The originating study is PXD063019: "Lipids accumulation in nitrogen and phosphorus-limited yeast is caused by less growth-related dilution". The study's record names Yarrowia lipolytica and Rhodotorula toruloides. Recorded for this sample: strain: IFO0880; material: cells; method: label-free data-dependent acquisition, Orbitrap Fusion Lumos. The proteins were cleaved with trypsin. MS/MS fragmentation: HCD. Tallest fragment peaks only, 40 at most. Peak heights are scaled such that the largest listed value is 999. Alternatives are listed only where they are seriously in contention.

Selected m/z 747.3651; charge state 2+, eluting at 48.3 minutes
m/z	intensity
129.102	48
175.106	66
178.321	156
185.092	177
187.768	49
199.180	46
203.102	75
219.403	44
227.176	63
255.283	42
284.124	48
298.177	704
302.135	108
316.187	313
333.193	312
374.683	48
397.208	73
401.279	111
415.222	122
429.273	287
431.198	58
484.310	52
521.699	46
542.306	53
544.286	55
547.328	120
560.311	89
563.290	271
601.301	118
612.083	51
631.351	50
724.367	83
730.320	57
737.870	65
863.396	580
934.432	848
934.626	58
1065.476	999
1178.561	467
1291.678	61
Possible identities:
1. TTLLMADPGSSSASR (almost certain, 99%)
Modifications: none; Molecular formula: C60H104N18O24S; Theoretical neutral mass: 1492.7192 Da; Matched intensity: 76%; Backbone bonds with an ion: 7 of 14; Stretches of unproven order: P8-S12, A13-R15
Ions assigned: y_3+ = 333.193 | y_8++ = 374.683 | y_9+ = 863.396 | y_10+ = 934.432 | y_11+ = 1065.476 | y_12+ = 1178.561 | b_2+ = 203.102 | b_3+ = 316.187 | b_4+ = 429.273 | b_5+ = 560.311 | b_6+ = 631.351 | b_2-H2O+ = 185.092 | b_3-H2O+ = 298.177 | b_5-H2O+ = 542.306 | a_2+ = 175.106 | a_4+ = 401.279 | int(LL-CO) = 199.180 | int(LL) = 227.176 | int(ADP) = 284.124 | int(LMAD) = 431.198